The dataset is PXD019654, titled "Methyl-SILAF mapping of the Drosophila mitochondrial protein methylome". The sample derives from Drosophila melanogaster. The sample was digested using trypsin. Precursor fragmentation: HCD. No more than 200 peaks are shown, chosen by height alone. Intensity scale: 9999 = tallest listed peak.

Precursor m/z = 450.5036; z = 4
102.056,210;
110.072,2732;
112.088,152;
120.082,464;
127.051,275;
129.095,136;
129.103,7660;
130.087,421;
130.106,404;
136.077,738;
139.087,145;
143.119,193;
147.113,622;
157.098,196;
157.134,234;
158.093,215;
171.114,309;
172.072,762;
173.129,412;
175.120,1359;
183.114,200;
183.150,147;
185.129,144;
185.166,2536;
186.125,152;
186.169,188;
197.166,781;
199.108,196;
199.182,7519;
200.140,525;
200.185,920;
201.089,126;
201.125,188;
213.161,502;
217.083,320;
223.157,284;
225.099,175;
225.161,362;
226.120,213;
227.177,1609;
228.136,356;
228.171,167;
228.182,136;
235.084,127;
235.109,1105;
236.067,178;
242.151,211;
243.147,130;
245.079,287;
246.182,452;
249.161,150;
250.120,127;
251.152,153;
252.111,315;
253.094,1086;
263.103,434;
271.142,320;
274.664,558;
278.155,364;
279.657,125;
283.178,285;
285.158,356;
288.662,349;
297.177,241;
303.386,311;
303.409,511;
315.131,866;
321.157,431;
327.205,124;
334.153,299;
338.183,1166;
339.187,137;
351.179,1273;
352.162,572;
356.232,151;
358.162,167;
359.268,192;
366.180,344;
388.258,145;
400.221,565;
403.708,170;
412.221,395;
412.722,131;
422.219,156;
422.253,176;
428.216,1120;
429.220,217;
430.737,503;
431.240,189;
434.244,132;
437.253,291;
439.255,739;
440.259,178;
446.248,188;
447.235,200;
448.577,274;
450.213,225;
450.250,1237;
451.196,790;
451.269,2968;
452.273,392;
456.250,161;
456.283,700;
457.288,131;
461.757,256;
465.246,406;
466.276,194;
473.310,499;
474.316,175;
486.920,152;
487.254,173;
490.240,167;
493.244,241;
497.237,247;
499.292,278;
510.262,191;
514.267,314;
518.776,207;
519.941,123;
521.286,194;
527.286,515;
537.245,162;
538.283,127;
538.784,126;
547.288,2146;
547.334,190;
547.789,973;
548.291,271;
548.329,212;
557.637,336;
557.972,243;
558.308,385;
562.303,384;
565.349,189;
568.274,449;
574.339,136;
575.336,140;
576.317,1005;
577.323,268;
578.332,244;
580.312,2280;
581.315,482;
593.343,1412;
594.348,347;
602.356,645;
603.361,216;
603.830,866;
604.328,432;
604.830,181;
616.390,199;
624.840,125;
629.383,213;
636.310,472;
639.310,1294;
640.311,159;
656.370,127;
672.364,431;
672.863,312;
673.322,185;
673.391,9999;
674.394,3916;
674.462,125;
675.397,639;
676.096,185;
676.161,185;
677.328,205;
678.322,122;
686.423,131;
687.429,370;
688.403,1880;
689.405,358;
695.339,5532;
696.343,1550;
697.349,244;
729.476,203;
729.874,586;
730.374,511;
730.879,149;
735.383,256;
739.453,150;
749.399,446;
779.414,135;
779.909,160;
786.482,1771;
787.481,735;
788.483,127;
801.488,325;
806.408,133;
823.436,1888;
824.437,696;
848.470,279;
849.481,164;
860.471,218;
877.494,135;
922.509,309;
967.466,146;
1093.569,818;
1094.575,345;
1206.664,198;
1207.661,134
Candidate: KLVDHIGNVKDELYR
Reliability: 0.99
Precursor mass error: +6.4 ppm | Intensity explained: 35% | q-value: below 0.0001 | From protein: MICOS complex subunit Mic60 (Mitofilin, P91928) | Protein positions: 327-341 | Precursor neutral mass: 1797.985 Da | Order not fixed by the main ion series: E12-L13
Interpreted peaks: {"695.339": "y5", "110.072": "H immonium", "580.312": "y4", "547.288": "y9++", "823.436": "y6", "696.343": "y5 M+1", "593.343": "b5", "175.120": "y1", "338.183": "y2", "576.317": "b5-NH3", "547.789": "y9++ M+1", "603.830": "y10++", "1093.569": "y9", "439.255": "b8++", "136.077": "Y immonium", "456.283": "b4", "824.437": "y6 M+1", "729.874": "y12++", "352.162": "int VDH", "730.374": "y12++ M+1", "430.737": "b8-NH3++", "581.315": "y4 M+1", "604.328": "y10++ M+1", "672.364": "y11++", "321.157": "y2-NH3", "465.246": "int LVDH", "412.221": "y6++", "558.308": "y14+++ M+2", "562.303": "y4-H2O", "225.161": "b2-NH3", "285.158": "int IGN", "288.662": "b5-NH3++", "594.348": "b5 M+1", "1094.575": "y9 M+1", "366.180": "int DHI", "557.637": "y14+++", "271.142": "int GNV", "672.863": "y11++ M+1", "922.509": "y7", "448.577": "y11+++", "548.291": "y9++ M+2", "577.323": "b5-NH3 M+1", "461.757": "y7++", "697.349": "y5 M+2", "557.972": "y14+++ M+1", "297.177": "b5++", "860.471": "b8-NH3", "158.093": "y1-NH3", "102.056": "E immonium", "518.776": "y8++", "677.328": "y5-H2O", "1206.664": "y10", "510.262": "y8-NH3++", "565.349": "a5", "431.240": "b8-NH3++ M+1", "446.248": "parent-NH3++++", "604.830": "y10++ M+2", "487.254": "y12+++ M+1", "403.708": "y6-NH3++", "358.162": "int DEL", "779.909": "y13++ M+1", "422.219": "int HIGN", "486.920": "y12+++", "112.088": "R-NH3 immonium", "730.879": "y12++ M+2", "575.336": "b5-H2O", "339.187": "y2 M+1", "877.494": "b8", "779.414": "y13++", "1207.661": "y10 M+1", "806.408": "y6-NH3", "434.244": "y3-NH3", "457.288": "b4 M+1", "412.722": "y6++ M+1", "538.283": "y9-H2O++", "538.784": "y9-H2O++ M+1", "519.941": "y13+++"}
Probable second peptide in the scan: LIAENLVK/2 at m/z 450.28, with y1 147.113, b2 227.177, y2 246.182, y3 359.268, y4 473.310, y5 602.356, y6 673.391